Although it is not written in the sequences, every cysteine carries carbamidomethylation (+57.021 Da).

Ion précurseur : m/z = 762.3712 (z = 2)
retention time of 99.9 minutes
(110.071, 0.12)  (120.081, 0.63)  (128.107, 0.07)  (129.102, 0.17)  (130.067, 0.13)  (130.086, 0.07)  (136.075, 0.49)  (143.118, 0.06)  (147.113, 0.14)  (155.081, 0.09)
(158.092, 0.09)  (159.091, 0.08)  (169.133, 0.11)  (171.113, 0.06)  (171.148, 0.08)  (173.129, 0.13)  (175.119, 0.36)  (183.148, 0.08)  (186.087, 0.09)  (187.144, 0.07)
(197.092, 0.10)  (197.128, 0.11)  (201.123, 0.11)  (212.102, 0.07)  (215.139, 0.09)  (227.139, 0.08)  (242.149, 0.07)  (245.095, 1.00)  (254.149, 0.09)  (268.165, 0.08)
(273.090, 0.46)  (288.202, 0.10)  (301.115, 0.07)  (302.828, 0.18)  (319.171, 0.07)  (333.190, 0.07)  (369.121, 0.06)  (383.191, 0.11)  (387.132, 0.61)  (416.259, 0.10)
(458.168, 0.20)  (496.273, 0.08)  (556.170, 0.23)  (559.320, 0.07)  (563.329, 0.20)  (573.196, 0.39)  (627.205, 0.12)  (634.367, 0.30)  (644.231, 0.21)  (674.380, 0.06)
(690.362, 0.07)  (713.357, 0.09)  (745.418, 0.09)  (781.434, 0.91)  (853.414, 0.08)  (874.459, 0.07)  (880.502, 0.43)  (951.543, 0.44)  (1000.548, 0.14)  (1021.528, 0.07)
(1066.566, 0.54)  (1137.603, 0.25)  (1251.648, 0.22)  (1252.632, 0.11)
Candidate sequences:
- [Delta:H(2)C(2)]-DMNADAVFAFQLR	0.80
Precursor neutral mass: 1522.728 Da
Interpreted peaks:
F immonium 120.081
AV-CO internal 143.118
y1-NH3 158.092
AV internal 171.113
y1 175.119
NA internal 186.087
QL internal 242.149
a2 245.095
b2 273.090
y2 288.202
NAD internal 301.115
b3-H2O 369.121
b3 387.132
y3 416.259
b4 458.168
b5-NH3 556.170
y4 563.329
b5 573.196
b6-NH3 627.205
y5 634.367
b6 644.231
y6 781.434
y7 880.502
y8 951.543
y9 1066.566
y10 1137.603
y11 1251.648

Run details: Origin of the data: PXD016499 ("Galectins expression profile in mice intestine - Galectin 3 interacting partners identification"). The sample was sourced from Mus musculus. Recorded for this sample: strain: C57BL/6; material: jejunum enterocytes. The proteins underwent trypsin digestion. Fragmentation type: HCD.